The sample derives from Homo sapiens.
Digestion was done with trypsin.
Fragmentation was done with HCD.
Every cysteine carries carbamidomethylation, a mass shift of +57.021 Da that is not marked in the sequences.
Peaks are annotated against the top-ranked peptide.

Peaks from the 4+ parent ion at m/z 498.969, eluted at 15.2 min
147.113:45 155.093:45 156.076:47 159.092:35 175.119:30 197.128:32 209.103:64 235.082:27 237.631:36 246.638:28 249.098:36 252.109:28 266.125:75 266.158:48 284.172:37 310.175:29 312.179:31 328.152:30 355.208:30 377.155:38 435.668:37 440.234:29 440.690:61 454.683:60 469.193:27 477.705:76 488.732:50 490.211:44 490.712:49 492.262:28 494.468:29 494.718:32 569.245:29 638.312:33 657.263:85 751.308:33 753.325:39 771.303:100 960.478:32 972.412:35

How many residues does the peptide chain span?
Length: 16 residues.

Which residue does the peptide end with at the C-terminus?
Lysine, symbol K.

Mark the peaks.
147.113 y1 +K, 284.172 y2 +H, 355.208 y3 +A, 492.262 y4 +H, 246.638 y4^2, 972.412 y8, 266.125 b2 +HQ, 657.263 b5 +EFD, 771.303 b6 +N, 454.683 b7^2 +H, 751.308 b12^2, 753.325 y6-NH3, 477.705 y8-H2O^2, 249.098 b2-NH3, 377.155 b3-H2O, 494.468 p-H2O^4, 494.718 p-NH3^4, 209.103 HA internal, 252.109 NH internal

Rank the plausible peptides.
HQEFDNHIN[Deamidated]SYDHAHK
Conf.: 99%

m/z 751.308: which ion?
That peak, m/z 751.308, is b12^2: the first 12 residues (HQEFDNHINSYD), charge 2+.

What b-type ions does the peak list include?
b2, b5, b6, b7 and b12.